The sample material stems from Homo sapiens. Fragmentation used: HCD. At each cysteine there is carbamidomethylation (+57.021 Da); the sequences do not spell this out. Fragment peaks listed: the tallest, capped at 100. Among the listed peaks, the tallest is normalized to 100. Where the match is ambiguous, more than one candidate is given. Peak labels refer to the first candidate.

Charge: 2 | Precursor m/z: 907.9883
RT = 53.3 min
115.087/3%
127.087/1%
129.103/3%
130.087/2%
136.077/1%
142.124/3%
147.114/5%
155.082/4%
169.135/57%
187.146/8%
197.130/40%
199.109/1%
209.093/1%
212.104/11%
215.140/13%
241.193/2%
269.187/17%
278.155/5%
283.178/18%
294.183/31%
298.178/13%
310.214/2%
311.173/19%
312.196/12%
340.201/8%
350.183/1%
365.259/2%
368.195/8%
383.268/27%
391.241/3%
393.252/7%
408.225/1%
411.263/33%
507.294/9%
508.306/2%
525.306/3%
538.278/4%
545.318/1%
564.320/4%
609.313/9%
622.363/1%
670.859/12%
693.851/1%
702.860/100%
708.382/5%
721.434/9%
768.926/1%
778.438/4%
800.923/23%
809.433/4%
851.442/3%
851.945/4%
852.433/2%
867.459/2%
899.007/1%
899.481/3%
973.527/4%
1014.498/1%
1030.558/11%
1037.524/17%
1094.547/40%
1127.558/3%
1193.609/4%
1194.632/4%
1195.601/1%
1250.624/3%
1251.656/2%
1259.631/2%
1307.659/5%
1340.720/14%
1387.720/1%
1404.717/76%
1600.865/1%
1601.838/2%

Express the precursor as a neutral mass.
1813.962 Da, where the mass equals 2 times (m/z − 1.00728).

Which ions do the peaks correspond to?
m/z 127.087: internal PG-CO
m/z 129.103: y1-H2O
m/z 130.087: y1-NH3
m/z 147.114: y1
m/z 155.082: internal PG
m/z 187.146: a2
m/z 197.130: b2-H2O
m/z 199.109: internal TP
m/z 212.104: internal PGG
m/z 215.140: b2
m/z 278.155: y2
m/z 294.183: b3-H2O
m/z 298.178: internal TPV
m/z 311.173: internal VPGG
m/z 312.196: b3
m/z 368.195: internal PGGVG
m/z 383.268: a4
m/z 391.241: y3
m/z 393.252: b4-H2O
m/z 408.225: internal PVPGG
m/z 411.263: b4
m/z 507.294: internal PVPGGV
m/z 538.278: y4
m/z 545.318: y5-CH4SO
m/z 609.313: y5
m/z 622.363: b7
m/z 670.859: y14-CH4SO++
m/z 693.851: y14-H2O++
m/z 702.860: y14++
m/z 708.382: y6
m/z 721.434: b8
m/z 768.926: y16-CH4SO++
m/z 800.923: y16++
m/z 809.433: y7
m/z 851.442: y17++
m/z 851.945: y17++ isotope
m/z 899.481: p-NH3++
m/z 973.527: y9-CH4SO
m/z 1037.524: y9
m/z 1094.547: y10
m/z 1193.609: y11
m/z 1250.624: y12
m/z 1307.659: y13
m/z 1340.720: y14-CH4SO
m/z 1404.717: y14

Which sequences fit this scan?
ITPVPGGVGPMTVAM(+15.99)LMK (0.99)

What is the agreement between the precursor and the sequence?
The m/z calculates to 907.9825, so the error is +6.4 ppm.

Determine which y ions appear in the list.
y1, y2, y3, y4, y5, y6, y7, y9, y10, y11, y12, y13, y14, y16 and y17.

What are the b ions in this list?
b2, b3, b4, b7 and b8.